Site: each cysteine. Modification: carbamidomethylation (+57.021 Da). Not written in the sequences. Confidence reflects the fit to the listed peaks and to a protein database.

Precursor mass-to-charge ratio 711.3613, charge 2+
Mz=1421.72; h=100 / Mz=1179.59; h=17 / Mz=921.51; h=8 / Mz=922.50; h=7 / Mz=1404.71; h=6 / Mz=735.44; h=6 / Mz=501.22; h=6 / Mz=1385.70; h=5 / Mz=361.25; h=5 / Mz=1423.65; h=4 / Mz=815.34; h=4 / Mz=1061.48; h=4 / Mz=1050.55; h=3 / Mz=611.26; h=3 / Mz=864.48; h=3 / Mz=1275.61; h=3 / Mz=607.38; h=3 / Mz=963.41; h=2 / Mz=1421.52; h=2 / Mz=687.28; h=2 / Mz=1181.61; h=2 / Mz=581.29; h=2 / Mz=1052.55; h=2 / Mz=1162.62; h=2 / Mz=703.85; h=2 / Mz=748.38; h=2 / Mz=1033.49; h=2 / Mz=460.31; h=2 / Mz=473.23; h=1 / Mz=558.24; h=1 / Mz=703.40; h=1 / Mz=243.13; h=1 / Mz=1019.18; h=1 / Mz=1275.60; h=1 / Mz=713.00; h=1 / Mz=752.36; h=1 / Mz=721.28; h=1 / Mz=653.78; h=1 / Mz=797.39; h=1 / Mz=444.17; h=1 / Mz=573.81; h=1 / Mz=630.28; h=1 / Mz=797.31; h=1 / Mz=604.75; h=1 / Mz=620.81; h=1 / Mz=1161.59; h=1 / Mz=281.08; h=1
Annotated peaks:
* 243.13 = b(2)+
* 361.25 = y(2)+
* 460.31 = y(3)+
* 501.22 = b(4)+
* 558.24 = b(5)+
* 581.29 = y(9)-H2O++
* 607.38 = y(4)+
* 687.28 = b(6)+
* 735.44 = y(5)+
* 815.34 = b(7)+
* 864.48 = y(6)+
* 921.51 = y(7)+
* 1033.49 = a(9)+
* 1050.55 = y(8)+
* 1061.48 = b(9)+
* 1161.59 = y(9)-H2O+
* 1179.59 = y(9)+
* 1275.61 = b(10)+
* 1421.72 = precursor+
Top hit: LEEEGEQFVK[hydroxyisobutyryl]K
Probability: 0.90
Lower-ranked matches: none found
Formula: C63H100N14O23
Share of listed intensity explained: 75%
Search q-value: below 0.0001
Protein's organism: Mus musculus
Measured neutral mass: 1420.708 Da

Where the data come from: Taxon: Mus musculus. Sample details: material: kidney. Proteolytic enzyme: trypsin. Acquired on timsTOF Pro. The software merged each recognised isotope cluster into one peak at charge 1.